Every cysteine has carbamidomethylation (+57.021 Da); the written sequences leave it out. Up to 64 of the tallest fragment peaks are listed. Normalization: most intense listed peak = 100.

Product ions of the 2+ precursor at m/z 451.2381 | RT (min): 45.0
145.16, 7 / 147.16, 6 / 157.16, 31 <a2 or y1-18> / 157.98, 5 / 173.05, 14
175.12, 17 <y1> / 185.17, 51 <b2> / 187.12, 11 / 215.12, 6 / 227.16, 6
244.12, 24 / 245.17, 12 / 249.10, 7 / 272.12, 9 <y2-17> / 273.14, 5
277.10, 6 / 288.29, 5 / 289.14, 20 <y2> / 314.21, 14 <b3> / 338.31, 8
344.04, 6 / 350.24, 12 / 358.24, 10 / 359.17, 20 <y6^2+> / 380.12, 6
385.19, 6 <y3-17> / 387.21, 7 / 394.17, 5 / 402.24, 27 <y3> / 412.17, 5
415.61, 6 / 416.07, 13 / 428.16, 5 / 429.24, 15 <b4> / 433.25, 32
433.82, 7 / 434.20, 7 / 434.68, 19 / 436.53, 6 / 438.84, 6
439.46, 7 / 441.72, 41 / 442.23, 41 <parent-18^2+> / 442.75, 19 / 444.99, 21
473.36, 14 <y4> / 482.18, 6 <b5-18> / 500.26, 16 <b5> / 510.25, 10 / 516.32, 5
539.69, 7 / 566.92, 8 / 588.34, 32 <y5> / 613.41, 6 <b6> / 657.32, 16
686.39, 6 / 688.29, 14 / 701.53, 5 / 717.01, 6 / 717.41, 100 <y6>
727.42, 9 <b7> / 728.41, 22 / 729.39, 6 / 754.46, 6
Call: ALEDALNR - firm
Molecular formula: C37H64N12O14
Error: -5.4 ppm
Explained intensity: 48%
Protein's organism: Prymnesium parvum

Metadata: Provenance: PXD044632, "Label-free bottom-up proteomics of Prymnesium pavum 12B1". Species: Prymnesium parvum. Recorded for this sample: strain: 12B1; material: lyophilized cell pellet; extract: tryptic peptides (urea/SDS lysate). Digestion: trypsin. Spectra from Orbitrap Fusion, fragmentation method CID. Fragments were measured at unit resolution, so match them within 0.5 m/z.